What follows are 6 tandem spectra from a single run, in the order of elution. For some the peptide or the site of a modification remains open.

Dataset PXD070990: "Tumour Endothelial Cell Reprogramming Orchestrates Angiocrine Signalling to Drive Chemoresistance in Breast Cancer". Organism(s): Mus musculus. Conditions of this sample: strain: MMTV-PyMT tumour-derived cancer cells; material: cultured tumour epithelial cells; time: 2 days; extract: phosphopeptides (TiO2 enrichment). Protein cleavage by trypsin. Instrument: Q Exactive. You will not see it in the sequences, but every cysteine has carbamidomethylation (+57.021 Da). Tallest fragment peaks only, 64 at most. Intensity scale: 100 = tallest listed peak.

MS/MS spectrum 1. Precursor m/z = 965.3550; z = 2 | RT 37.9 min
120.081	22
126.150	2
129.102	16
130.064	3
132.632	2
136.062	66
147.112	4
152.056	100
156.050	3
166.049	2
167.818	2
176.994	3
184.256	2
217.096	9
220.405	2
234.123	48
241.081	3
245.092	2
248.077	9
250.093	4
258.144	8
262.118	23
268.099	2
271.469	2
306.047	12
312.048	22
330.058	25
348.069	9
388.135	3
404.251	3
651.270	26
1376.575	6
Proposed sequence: no confident match

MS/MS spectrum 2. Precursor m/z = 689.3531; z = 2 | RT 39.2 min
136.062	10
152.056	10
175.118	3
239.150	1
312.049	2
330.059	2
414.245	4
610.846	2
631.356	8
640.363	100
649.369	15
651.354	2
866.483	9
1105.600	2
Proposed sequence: none found

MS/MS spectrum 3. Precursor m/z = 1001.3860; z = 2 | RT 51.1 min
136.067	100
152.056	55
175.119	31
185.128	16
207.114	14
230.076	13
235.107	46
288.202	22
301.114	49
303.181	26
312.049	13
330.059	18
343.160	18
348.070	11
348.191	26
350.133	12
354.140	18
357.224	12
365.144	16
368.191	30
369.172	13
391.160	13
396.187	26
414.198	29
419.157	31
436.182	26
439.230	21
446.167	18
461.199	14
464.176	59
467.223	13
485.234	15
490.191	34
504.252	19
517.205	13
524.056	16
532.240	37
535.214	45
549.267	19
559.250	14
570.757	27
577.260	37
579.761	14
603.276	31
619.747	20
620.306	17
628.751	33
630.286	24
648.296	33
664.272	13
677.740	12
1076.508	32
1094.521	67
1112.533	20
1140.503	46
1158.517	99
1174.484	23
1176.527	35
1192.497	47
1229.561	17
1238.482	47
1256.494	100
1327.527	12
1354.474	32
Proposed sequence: GGDYALAPGSQS(+79.97)SEM(+15.99)S(+79.97)LR
Match probability: 35%
Other candidates: GGDYALAPGS(+79.97)QSSEM(+15.99)S(+79.97)LR, probability 25%; GGDYALAPGSQSS(+79.97)EM(+15.99)S(+79.97)LR, probability 25%
Fragment ions (top candidate): 1256.494: y11-H3PO4, 464.176: b5, 577.260: b6, 648.296: b7, 628.751: y11-H3PO4^2+, 1354.474: y11, 175.119: y1, 436.182: a5, 348.191: int YAL, 630.286: b7-H2O, 288.202: y2, 549.267: a6, 446.167: b5-H2O, 620.306: a7, 559.250: b6-H2O, 664.272: y12-H3PO4^2+, 230.076: b3, 677.740: y11^2+, 1327.527: y12-H3PO4, 357.224: y3-H3PO4, 350.133: int DYA

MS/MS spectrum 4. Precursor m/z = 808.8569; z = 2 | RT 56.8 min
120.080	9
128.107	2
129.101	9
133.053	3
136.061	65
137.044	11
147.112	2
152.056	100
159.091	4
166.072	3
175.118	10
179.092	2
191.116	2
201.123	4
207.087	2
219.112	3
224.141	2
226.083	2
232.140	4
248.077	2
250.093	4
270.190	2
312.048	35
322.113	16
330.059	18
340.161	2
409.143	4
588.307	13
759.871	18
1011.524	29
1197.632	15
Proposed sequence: S(+79.97)HDSVYFLGGLEGR
Match probability: 95%
Fragment ions: 1011.524: y9, 759.871: prec-H3PO4^2+, 322.113: b3-H3PO4, 1197.632: y11, 588.307: y6, 175.118: y1, 120.080: imm. F, 409.143: b4-H3PO4, 232.140: y2, 207.087: b2-H3PO4

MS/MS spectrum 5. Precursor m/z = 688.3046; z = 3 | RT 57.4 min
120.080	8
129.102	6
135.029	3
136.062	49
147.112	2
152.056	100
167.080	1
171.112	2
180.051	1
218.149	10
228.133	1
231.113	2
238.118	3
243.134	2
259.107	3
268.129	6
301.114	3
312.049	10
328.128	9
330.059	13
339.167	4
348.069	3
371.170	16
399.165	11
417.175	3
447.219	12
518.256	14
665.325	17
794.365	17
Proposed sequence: EFSAPST(+79.97)PTGTLEFAGGDAK
Match probability: 35%
Other candidates: EFSAPS(+79.97)TPTGTLEFAGGDAK, probability 20%; EFS(+79.97)APSTPTGTLEFAGGDAK, probability 20%; EFSAPSTPTGT(+79.97)LEFAGGDAK, probability 5%
Fragment ions (top candidate): 665.325: y7, 794.365: y8, 518.256: y6, 447.219: y5, 218.149: y2, 120.080: imm. F, 129.102: y1-H2O, 417.175: b4-H2O, 259.107: b2-H2O, 301.114: int AGGD, 147.112: y1

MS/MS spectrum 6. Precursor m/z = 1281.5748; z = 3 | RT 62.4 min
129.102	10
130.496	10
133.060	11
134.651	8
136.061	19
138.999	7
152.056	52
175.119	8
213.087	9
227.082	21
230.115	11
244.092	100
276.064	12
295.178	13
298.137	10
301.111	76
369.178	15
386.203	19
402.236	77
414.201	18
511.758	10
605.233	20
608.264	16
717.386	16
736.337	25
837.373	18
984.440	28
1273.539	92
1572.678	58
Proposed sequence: NEGITQPLPDS(+79.97)PKPMGTDQAIDALSSDFTCSSPTGK
Match probability: 75%
Other candidates: NEGITQPLPDSPKPMGT(+79.97)DQAIDALSSDFTCSSPTGK, probability 10%
Fragment ions (top candidate): 244.092: b2, 1273.539: y12, 402.236: y4, 301.111: b3, 1572.678: y15, 984.440: y9, 736.337: y7, 605.233: int PDS(+79.97)PK, 386.203: a4, 837.373: y8, 414.201: b4, 230.115: int TQ, 129.102: y1-H2O, 213.087: int PD